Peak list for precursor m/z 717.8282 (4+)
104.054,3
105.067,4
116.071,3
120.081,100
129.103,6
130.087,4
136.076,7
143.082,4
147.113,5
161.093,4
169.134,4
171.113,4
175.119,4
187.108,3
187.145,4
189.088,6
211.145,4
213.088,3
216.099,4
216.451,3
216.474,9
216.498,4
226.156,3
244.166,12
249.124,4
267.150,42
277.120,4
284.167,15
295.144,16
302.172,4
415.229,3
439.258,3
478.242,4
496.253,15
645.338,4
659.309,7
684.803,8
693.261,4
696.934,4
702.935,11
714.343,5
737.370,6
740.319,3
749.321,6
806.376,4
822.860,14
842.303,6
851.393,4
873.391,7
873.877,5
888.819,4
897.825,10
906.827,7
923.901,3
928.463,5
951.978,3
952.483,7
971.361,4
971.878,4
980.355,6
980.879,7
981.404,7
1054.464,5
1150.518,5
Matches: {"STLMNTLFNTTFETEEASHHEACVR": "90%"}
Modifications: none; Monoisotopic mass: 2867.2854 Da; Mass error: -0.6 ppm; From protein: Septin-8 (SEPTIN8, Q92599); Position in protein: 58-82; Taxon: Homo sapiens; Neutral mass: 2867.284 Da; Order not fixed by the main ion series: S1-T2, M4-L7, F8-N9, T14-S18, H20-V24
Interpreted peaks: Imm-M (104.054), Imm-F (120.081), a(2) (161.093), y(1) (175.119), b(2) (189.088), b(3) (302.172), y(12)^2 (684.803), y(6) (714.343), y(13)-H2O^2 (740.319), y(13)^2 (749.321), y(14)^2 (822.860), y(7) (851.393), y(15)^2 (873.391), y(16)^2 (923.901), y(18)^2 (1054.464)

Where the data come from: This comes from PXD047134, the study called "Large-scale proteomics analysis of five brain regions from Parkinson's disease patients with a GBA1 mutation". This one is from Homo sapiens. Sample conditions: material: brain tissue; clinical group: idiopathic Parkinson's disease. Enzyme: trypsin. These are HCD spectra acquired on Q Exactive HF.